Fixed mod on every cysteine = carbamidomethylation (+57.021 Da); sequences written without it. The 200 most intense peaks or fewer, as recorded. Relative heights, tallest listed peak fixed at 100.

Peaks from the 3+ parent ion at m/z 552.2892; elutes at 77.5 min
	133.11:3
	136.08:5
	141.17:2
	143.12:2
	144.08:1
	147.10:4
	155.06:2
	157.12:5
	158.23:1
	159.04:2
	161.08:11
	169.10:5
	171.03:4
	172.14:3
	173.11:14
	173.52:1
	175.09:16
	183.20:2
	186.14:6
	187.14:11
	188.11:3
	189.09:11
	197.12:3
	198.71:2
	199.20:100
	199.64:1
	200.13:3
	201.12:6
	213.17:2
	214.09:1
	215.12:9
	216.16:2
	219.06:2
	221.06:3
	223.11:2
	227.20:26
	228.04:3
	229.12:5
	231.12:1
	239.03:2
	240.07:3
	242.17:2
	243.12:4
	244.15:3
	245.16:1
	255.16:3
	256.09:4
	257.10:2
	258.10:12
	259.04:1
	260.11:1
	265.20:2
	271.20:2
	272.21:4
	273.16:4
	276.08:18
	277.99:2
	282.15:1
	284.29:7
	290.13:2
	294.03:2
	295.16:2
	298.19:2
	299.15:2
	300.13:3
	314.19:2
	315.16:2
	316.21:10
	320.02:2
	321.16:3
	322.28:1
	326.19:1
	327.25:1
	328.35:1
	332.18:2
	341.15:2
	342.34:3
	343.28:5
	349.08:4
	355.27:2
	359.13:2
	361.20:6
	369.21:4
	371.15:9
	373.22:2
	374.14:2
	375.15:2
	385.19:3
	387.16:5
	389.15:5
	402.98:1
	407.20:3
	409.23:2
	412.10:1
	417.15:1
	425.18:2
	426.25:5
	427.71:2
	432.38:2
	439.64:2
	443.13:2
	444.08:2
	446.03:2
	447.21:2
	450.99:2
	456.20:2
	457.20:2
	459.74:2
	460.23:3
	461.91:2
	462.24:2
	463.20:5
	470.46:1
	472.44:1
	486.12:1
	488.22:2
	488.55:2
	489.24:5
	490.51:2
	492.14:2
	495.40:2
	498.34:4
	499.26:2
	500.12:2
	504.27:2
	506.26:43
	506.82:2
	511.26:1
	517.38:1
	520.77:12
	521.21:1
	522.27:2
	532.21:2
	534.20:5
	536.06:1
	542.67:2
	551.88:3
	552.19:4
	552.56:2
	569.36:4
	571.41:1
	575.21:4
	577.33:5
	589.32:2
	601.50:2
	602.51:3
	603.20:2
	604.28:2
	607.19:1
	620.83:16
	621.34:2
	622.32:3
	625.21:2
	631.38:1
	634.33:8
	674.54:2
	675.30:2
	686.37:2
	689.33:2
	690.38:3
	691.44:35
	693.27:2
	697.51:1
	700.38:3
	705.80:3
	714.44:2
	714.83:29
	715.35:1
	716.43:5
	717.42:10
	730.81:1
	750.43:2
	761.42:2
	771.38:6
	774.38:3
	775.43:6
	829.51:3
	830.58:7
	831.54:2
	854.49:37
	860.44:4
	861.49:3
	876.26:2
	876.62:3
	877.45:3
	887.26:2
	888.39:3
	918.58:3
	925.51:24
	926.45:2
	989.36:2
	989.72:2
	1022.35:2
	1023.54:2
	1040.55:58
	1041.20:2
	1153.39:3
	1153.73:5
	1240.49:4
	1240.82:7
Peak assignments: [(175.09, "y1"), (506.26, "y4"), (634.33, "y5"), (691.44, "y6"), (854.49, "y7"), (925.51, "y8"), (1040.55, "y9"), (520.77, "y9^2"), (577.33, "y10^2"), (620.83, "y11^2"), (714.83, "y13^2"), (227.20, "b2"), (284.29, "b3"), (199.20, "a2"), (136.08, "Y immonium"), (926.45, "y8 13C")]
Best match: IIGMSIDAYGKPAYR
Assignment confidence: firm, 99%
Error: -5.5 ppm; Explained intensity: 43%; Cleavages seen: 11 of 14; From protein: Glycine cleavage system P protein (AB1Y20_017002, A0AB34I7M3); Residues: 312-326; Observed mass: 1653.846 Da; Order not fixed by the main ion series: P12-Y14

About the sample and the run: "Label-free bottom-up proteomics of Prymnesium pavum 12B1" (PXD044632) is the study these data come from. Sample: Prymnesium parvum. Experimental condition: strain: 12B1; material: lyophilized cell pellet; extract: tryptic peptides (urea/SDS lysate). Proteolysis was carried out with trypsin. Instrument = Orbitrap Fusion; fragmentation = HCD. Low-resolution MS/MS; allow 0.5 m/z on fragment masses.